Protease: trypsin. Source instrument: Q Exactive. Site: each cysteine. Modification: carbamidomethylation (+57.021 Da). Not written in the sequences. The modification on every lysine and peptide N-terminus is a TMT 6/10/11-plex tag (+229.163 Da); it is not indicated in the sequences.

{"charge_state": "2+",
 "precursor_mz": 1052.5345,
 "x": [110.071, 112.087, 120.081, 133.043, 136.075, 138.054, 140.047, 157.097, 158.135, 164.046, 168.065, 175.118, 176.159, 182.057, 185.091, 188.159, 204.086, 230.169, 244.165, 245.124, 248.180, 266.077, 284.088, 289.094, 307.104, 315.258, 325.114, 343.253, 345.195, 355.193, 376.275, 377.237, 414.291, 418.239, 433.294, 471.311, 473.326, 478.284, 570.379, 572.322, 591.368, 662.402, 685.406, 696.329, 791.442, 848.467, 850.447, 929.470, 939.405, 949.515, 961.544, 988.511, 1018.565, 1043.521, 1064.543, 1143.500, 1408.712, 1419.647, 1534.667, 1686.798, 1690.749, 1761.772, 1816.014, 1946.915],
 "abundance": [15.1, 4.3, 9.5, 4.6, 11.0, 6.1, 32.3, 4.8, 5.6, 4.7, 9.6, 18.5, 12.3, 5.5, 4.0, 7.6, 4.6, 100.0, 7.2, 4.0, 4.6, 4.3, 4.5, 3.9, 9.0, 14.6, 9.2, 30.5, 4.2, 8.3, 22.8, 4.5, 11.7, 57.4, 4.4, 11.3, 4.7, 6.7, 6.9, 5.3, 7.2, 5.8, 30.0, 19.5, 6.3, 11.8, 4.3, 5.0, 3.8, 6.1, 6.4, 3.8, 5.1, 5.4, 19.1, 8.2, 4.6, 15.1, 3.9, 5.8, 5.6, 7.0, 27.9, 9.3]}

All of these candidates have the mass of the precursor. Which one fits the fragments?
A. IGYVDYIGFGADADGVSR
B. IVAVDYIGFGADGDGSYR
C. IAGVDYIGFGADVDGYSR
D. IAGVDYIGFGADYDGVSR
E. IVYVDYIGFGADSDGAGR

D.

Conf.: 99%
Fragment assignments:
m/z 230.169: intact tag
m/z 418.239: y4
m/z 343.253: b1
m/z 685.406: b5
m/z 696.329: y6
m/z 175.118: y1
m/z 1419.647: y13
m/z 315.258: a1
m/z 848.467: b6
m/z 414.291: b2
m/z 471.311: b3
m/z 136.075: immonium Y
m/z 120.081: immonium F
m/z 1143.500: y11
m/z 570.379: b4
m/z 961.544: b7
m/z 1686.798: b14
m/z 1690.749: y16
m/z 1043.521: parent-H2O²⁺
m/z 1018.565: b8
m/z 157.097: int GV
m/z 1408.712: b12
m/z 112.087: immonium R-NH3
m/z 245.124: y2-NH3
m/z 1534.667: y14
m/z 939.405: y9